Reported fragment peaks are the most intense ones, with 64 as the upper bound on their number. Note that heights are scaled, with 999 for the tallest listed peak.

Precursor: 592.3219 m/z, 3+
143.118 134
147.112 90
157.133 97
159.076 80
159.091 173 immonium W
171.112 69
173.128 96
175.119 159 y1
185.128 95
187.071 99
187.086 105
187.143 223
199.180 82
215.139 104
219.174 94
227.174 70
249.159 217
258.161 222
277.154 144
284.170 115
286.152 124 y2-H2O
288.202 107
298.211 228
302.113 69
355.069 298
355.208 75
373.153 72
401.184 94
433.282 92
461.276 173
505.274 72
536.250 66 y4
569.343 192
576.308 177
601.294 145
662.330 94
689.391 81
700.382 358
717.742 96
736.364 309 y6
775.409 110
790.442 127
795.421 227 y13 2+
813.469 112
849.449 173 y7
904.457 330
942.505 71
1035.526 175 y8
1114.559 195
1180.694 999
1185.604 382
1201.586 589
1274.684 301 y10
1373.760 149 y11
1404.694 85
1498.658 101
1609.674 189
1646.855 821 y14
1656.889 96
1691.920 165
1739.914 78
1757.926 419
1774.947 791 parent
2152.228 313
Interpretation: KGTDVPK(+14.02)WISIMTER
How sure: 70%
Other possibilities: K(+14.02)GTDVPKWISIMTER [15%]

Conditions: The sample derives from Homo sapiens. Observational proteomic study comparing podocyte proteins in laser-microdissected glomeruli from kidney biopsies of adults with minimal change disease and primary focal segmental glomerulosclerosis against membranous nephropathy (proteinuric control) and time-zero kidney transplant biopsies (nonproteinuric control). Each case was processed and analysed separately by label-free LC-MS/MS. The enzyme used for digestion was trypsin. Mass spectrometer used: Q Exactive.